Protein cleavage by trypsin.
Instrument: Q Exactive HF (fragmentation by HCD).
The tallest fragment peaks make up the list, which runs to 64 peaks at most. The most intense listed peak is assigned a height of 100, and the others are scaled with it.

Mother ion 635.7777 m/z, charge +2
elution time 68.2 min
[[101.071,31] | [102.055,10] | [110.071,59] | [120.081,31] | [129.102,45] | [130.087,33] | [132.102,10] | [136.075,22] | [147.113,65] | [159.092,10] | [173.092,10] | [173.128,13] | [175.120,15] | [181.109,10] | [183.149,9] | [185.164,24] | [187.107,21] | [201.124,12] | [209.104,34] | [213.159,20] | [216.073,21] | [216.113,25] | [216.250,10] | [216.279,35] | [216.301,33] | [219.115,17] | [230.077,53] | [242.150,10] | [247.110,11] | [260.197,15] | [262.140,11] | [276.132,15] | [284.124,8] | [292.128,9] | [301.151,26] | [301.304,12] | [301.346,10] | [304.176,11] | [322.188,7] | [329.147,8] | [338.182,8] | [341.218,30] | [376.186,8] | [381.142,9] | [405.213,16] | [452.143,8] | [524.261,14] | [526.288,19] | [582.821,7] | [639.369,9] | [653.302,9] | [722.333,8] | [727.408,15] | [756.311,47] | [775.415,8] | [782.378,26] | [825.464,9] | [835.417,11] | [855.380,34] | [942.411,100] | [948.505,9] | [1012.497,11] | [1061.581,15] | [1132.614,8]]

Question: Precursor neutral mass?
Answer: In daltons, 1269.541, from (m/z − 1.00728) × 2.

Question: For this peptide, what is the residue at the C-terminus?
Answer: Arginine [R].

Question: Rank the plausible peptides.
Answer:
1. GGDVSVCEWYR [0.99]

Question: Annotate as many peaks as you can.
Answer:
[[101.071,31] [?] | [102.055,10] [immonium E] | [110.071,59] [?] | [120.081,31] [?] | [129.102,45] [?] | [130.087,33] [?] | [132.102,10] [?] | [136.075,22] [immonium Y] | [147.113,65] [?] | [159.092,10] [immonium W] | [173.092,10] [?] | [173.128,13] [?] | [175.120,15] [y1] | [181.109,10] [?] | [183.149,9] [?] | [185.164,24] [?] | [187.107,21] [?] | [201.124,12] [?] | [209.104,34] [?] | [213.159,20] [?] | [216.073,21] [?] | [216.113,25] [?] | [216.250,10] [?] | [216.279,35] [?] | [216.301,33] [?] | [219.115,17] [?] | [230.077,53] [b3] | [242.150,10] [?] | [247.110,11] [?] | [260.197,15] [?] | [262.140,11] [?] | [276.132,15] [?] | [284.124,8] [?] | [292.128,9] [?] | [301.151,26] [a4] | [301.304,12] [?] | [301.346,10] [?] | [304.176,11] [?] | [322.188,7] [?] | [329.147,8] [b4] | [338.182,8] [y2] | [341.218,30] [?] | [376.186,8] [?] | [381.142,9] [?] | [405.213,16] [?] | [452.143,8] [?] | [524.261,14] [y3] | [526.288,19] [?] | [582.821,7] [?] | [639.369,9] [?] | [653.302,9] [y4] | [722.333,8] [?] | [727.408,15] [?] | [756.311,47] [y5] | [775.415,8] [?] | [782.378,26] [?] | [825.464,9] [?] | [835.417,11] [?] | [855.380,34] [y6] | [942.411,100] [y7] | [948.505,9] [?] | [1012.497,11] [?] | [1061.581,15] [?] | [1132.614,8] [?]]

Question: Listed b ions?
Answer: b3 and b4.